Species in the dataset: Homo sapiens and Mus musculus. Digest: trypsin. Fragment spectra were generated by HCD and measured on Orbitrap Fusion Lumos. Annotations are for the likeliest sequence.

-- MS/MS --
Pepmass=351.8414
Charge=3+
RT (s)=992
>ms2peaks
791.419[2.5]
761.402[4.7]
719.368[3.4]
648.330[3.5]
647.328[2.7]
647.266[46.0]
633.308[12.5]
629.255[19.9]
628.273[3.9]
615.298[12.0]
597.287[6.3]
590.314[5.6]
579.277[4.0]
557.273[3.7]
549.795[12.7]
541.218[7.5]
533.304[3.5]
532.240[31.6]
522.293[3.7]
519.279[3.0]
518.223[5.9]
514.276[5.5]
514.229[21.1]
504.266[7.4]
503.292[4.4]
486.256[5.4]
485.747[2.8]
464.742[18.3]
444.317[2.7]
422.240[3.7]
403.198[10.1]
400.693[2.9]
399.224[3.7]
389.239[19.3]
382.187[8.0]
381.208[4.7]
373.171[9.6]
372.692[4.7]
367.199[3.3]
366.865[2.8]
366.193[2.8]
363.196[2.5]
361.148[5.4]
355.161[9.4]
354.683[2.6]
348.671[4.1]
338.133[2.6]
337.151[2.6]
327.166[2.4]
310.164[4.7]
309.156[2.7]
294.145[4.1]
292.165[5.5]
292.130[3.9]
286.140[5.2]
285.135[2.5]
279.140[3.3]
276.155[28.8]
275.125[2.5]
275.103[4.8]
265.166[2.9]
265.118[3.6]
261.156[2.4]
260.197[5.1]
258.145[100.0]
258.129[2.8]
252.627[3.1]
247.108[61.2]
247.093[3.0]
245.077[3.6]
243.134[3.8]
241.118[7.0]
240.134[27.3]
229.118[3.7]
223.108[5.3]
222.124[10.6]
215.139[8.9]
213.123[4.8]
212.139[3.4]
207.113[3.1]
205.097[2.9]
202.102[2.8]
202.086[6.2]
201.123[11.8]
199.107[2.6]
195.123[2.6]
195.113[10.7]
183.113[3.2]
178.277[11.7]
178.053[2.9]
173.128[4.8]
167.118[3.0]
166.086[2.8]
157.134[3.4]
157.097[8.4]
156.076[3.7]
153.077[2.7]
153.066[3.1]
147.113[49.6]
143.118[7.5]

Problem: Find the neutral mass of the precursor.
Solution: That works out to 1052.502 Da: (m/z − 1.00728) × 3.

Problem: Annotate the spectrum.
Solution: 147.11 (y1+ +K) | 276.16 (y2+ +E) | 389.24 (y3+ +L) | 195.12 (y3++) | 504.27 (y4+ +D) | 633.31 (y5+ +E) | 761.40 (y6+ +K) | 381.21 (y6++) | 258.15 (y2-H2O+) | 486.26 (y4-H2O+) | 615.30 (y5-H2O+) | 372.69 (y6-NH3++) | 275.10 (b2-H2O+) | 403.20 (b3-H2O+) | 202.10 (b3-H2O++) | 532.24 (b4-H2O+) | 647.27 (b5-H2O+) | 265.12 (a2+) | 201.12 (internal-DL-CO) | 215.14 (internal-LE-CO) | 229.12 (internal-DL) | 243.13 (internal-LE) | 245.08 (internal-ED) | 292.17 (internal-YK) | 355.16 (internal-KED-H2O) | 373.17 (internal-KED)

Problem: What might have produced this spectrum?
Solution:
#1 EYKEDLEK (prob. 99%)

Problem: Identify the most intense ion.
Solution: The ion y2-H2O+ gives the peak at m/z 258.145; it corresponds to the last 2 residues (EK), charge 1+ after loss of water.

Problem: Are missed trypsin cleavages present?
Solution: The peptide has 1, after K3.

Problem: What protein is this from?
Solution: PAX3- and PAX7-binding protein 1 (PAXBP1, Q9Y5B6, Homo sapiens), residues 138 to 145 (shared; other genes: 1).